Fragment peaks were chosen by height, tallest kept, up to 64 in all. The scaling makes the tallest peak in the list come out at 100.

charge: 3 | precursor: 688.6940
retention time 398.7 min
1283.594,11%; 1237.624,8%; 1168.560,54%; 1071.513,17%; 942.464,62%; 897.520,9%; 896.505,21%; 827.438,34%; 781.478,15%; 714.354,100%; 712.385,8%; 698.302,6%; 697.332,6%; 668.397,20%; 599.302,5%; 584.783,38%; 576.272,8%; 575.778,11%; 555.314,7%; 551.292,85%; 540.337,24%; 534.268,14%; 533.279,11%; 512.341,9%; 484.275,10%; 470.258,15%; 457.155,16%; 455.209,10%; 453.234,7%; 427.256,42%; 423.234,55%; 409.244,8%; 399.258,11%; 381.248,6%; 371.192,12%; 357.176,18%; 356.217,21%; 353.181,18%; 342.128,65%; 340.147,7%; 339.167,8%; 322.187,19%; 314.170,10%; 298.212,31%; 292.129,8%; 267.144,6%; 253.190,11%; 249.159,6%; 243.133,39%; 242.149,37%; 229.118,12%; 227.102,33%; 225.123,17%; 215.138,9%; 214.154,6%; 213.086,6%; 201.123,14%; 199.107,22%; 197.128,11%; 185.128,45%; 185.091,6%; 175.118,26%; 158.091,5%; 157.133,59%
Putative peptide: ALLELQLDPEDLYQTFR
Estimated probability: 0.99
Modified residues: none
Molecular formula: C94H146N22O30
Mass error: +1.3 ppm
Residues whose order the peaks leave open: A1-L2
Fragment matches: 157.133 [a2] | 158.091 [y1-NH3] | 175.118 [y1] | 185.091 [internal-DP-CO] | 185.128 [b2] | 199.107 [internal-PE-CO] | 201.123 [internal-LD-CO] | 213.086 [internal-DP] | 214.154 [internal-LQ-CO] | 215.138 [internal-LE-CO] | 225.123 [internal-LE-H2O] | 227.102 [internal-PE] | 229.118 [internal-LD] | 242.149 [internal-LQ] | 243.133 [internal-LE] | 267.144 [y4-H2O++] | 292.129 [internal-YQ] | 298.212 [b3] | 322.187 [y2] | 342.128 [internal-DPE] | 353.181 [internal-ELQ-H2O] | 356.217 [internal-LLE] | 357.176 [internal-QLD] | 371.192 [internal-ELQ] | 399.258 [a4] | 409.244 [b4-H2O] | 423.234 [y3] | 427.256 [b4] | 455.209 [internal-LDPE] | 457.155 [internal-DPED] | 470.258 [internal-LQLD] | 484.275 [internal-LELQ] | 512.341 [a5] | 533.279 [y4-H2O] | 534.268 [y4-NH3] | 540.337 [b5] | 551.292 [y4] | 575.778 [y9-H2O++] | 576.272 [y9-NH3++] | 584.783 [y9++] | 668.397 [b6] | 697.332 [y5-NH3] | 714.354 [y5] | 781.478 [b7] | 827.438 [y6] | 896.505 [b8] | 942.464 [y7] | 1071.513 [y8] | 1168.560 [y9] | 1237.624 [b11] | 1283.594 [y10]

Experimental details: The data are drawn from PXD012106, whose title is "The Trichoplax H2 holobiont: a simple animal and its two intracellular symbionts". Organism of origin: Trichoplax sp. H2. The sample: material: whole animals. Cleaved with trypsin. Fragment spectra were generated by HCD and measured on Q Exactive.